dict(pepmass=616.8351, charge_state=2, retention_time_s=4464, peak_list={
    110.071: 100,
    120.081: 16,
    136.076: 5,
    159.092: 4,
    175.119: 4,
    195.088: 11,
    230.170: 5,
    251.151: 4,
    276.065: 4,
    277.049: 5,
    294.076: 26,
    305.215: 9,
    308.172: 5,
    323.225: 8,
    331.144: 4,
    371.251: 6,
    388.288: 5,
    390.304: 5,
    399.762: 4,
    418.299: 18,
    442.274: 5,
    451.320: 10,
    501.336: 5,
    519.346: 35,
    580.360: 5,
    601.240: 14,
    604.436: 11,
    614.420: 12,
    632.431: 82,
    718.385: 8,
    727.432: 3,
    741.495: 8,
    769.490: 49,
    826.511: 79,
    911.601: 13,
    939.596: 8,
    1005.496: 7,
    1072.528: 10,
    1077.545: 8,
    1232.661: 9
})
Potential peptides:
1) [TMTpro]-LTLHGLC[Carbamidomethyl]D	0.99
Calculated mass: 1231.6555 Da
Bonds covered: 6 of 7
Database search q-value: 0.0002
Identified fragments:
110.071 Imm-H
632.431 b3
826.511 b5
769.490 b4
519.346 b2
294.076 y2
418.299 b1
601.240 y5
911.601 a6
614.420 b3-H2O
195.088 internal HG
604.436 a3
1232.661 precursor
305.215 intact tag
939.596 b6
741.495 a4
308.172 internal LHG
501.336 b2-H2O
390.304 a1
276.065 y2-H2O
251.151 internal LH
331.144 internal GLC[Carbamidomethyl]

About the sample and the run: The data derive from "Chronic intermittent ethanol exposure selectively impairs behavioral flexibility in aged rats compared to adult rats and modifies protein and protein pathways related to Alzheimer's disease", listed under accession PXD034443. The sample material stems from Rattus norvegicus. Experimental condition: material: hippocampus; time: young adult (8 weeks old at start); tmt mix: ethanol gavage and water gavage rats; fraction: 5. Proteolysis: trypsin. Recorded on Q Exactive HF.